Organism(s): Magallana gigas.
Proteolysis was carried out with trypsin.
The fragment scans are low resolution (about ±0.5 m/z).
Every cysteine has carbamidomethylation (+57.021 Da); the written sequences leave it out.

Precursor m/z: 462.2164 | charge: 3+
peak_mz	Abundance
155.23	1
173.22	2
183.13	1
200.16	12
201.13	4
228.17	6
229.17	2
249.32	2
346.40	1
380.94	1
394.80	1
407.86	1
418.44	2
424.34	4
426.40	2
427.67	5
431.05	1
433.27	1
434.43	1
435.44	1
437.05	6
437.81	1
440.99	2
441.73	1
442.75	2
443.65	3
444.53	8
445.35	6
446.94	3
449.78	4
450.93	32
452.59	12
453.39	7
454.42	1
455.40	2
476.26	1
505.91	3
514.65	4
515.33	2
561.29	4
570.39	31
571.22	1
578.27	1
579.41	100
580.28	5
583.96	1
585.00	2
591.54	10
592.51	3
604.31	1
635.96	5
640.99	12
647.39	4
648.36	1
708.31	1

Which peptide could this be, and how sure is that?
NIEEHASQDVDK (prob. 0.99)

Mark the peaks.
a2 at 200.16; b2 at 228.17; y9^2 at 514.65; y10-H2O^2 at 570.39; y10^2 at 579.41; y11^2 at 635.96

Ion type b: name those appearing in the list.
b2.

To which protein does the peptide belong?
Ras-related protein Rab-8A (A0A8W8P4D7), residues 149 to 160 (shared; other genes: 4).